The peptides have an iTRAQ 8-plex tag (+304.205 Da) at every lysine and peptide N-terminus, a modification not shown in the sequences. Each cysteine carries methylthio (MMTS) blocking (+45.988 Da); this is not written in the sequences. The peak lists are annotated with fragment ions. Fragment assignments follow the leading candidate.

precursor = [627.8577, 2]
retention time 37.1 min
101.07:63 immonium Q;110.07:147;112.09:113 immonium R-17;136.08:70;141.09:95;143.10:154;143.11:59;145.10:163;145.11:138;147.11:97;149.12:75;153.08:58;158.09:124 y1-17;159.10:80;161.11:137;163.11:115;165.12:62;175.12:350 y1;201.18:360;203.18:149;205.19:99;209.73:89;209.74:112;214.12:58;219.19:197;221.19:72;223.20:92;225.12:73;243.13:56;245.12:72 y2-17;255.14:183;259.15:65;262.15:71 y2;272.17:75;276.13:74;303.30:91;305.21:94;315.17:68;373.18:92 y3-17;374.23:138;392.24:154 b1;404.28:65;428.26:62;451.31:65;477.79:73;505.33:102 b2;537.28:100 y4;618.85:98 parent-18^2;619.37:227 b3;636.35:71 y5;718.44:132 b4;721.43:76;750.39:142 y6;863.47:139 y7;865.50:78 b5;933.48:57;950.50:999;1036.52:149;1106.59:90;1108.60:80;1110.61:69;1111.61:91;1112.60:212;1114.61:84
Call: SLNVFQSR [almost certain]
Molecular formula: C48[13C]7H91N16[15N]O16
Matched intensity: 27%
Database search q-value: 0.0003

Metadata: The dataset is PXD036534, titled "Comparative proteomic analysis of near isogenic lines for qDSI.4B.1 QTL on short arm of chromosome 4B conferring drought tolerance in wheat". Material from Triticum aestivum was analysed. Experimental condition: strain: near-isogenic line pair qDSI.4B.1-8; material: flag leaf; time: 7 days after anthesis; fraction: 8. The protein sample was treated with trypsin for digestion. Recorded on Q Exactive HF.